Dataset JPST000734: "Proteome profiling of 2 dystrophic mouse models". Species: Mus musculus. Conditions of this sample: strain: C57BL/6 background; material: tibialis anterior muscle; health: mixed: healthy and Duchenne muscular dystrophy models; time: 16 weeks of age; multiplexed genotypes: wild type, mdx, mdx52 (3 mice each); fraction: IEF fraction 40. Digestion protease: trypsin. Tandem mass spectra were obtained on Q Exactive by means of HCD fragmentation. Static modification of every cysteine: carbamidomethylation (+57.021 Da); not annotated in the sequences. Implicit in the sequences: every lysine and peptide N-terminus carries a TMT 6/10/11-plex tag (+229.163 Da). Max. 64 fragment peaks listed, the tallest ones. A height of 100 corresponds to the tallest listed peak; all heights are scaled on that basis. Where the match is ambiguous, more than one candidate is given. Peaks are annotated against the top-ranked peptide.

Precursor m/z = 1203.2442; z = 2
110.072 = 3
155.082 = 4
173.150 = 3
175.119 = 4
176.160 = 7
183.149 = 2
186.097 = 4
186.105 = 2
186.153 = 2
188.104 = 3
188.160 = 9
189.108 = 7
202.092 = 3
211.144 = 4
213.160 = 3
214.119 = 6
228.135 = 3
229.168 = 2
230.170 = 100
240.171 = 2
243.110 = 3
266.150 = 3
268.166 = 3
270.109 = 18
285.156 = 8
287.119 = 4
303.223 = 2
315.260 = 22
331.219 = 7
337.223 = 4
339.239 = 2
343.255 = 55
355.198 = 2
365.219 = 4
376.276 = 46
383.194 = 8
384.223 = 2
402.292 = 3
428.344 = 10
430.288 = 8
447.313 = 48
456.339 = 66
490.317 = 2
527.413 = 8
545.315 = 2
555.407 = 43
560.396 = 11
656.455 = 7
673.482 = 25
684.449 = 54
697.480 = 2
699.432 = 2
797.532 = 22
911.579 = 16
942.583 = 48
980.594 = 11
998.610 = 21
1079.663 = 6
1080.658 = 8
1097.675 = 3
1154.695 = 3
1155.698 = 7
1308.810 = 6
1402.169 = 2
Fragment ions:
y1 376.28
y2 447.31
y3 560.40
y4 673.48
y7 942.58
y11 1308.81
b1 343.26
b2 456.34
b3 555.41
b4 684.45
b5 797.53
b6 911.58
b7 998.61
b8 1097.68
b9 1154.70
y2-NH3 430.29
y4-NH3 656.46
b7-H2O 980.59
b8-H2O 1079.66
b8-NH3 1080.66
a1 315.26
a2 428.34
a3 527.41
int(GP) 155.08
int(PL-CO) 183.15
int(PL) 211.14
int(LV) 213.16
int(LN) 228.14
int(GPL) 268.17
int(PGD) 270.11
int(PGDL) 383.19
intact tag 230.17
Candidates, best first:
* LLVELNSVGPLVPGDLIAK: 99%
Modified residues: only the fixed ones | Chemical formula: C106[13C]8H195N23[15N]2O30 | Precursor mass error: +1.2 ppm | Bonds covered: 14 of 18 | Neutral mass: 2404.474 Da | Order taken from the database: P10-V12, P13-D15